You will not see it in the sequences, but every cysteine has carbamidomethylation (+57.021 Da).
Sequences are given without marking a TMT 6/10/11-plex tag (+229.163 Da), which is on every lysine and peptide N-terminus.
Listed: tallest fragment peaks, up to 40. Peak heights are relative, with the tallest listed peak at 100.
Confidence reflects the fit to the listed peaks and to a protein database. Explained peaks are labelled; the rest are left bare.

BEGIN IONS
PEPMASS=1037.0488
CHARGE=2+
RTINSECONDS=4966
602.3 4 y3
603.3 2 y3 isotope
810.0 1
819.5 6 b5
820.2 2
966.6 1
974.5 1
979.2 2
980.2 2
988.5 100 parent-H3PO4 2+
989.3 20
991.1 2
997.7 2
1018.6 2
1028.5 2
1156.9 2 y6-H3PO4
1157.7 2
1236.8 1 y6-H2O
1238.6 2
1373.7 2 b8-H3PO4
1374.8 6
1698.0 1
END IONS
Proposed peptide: EMTLDQKS(ph)PEK (highly likely)
Mods: phosphorylation on S8 | Precursor mass error: -0.1 ppm | Cleavages seen: 2 of 10 | Protein: Microtubule-associated protein 1A (Map1a, Q9QYR6) | Observed mass: 2072.083 Da

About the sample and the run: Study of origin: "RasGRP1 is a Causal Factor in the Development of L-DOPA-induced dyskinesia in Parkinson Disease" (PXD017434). Organism(s): Mus musculus. Sample conditions: material: striatum; treatment: L-DOPA; extract: phosphopeptide enrichment (Fe-NTA). Digestion was done with trypsin. Acquired on Orbitrap Fusion with CID. MS2 resolution: low (0.5 m/z tolerance).